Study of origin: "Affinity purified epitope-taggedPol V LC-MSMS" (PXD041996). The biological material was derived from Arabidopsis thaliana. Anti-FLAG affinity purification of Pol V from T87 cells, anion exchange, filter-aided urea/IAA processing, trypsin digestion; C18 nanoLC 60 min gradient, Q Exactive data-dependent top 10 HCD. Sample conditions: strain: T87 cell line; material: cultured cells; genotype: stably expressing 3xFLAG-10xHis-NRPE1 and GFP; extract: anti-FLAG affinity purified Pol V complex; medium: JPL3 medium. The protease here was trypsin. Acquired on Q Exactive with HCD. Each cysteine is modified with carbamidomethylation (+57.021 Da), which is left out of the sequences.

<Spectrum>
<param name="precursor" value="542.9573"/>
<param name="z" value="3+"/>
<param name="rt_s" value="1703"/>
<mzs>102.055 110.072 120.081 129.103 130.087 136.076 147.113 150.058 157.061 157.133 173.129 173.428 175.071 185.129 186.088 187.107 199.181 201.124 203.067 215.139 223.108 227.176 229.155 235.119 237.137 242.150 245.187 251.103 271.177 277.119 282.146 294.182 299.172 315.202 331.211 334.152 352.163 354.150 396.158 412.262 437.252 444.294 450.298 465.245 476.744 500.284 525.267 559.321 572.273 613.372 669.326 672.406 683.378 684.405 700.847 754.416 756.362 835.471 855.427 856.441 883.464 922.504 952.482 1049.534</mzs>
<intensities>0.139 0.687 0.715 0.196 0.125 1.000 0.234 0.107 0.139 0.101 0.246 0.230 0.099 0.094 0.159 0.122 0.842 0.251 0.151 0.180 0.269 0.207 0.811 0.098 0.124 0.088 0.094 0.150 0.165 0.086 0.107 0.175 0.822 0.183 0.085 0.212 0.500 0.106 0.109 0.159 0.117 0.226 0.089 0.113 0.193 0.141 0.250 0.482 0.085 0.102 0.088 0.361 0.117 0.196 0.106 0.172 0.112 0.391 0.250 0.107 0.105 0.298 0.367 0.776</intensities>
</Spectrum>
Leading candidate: LIDVHPPPTFESFK [90%]
Chemical formula: C78H115N17O21 | Calculated monoisotopic mass: 1625.8453 Da | Mass error: +2.9 ppm | Backbone bonds with an ion: 6 of 13 | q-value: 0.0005 | Precursor neutral mass: 1625.850 Da
Fragment annotation: 102.055 (imm. E) | 110.072 (imm. H) | 120.081 (imm. F) | 129.103 (y1-H2O) | 130.087 (y1-NH3) | 147.113 (y1) | 199.181 (a2) | 227.176 (b2) | 294.182 (y2) | 352.163 (internal DVH) | 465.245 (internal IDVH) | 476.744 (y8 2+) | 525.267 (y9 2+) | 572.273 (internal PPTFE) | 669.326 (internal PPPTFE) | 700.847 (y12 2+) | 855.427 (y7) | 952.482 (y8) | 1049.534 (y9)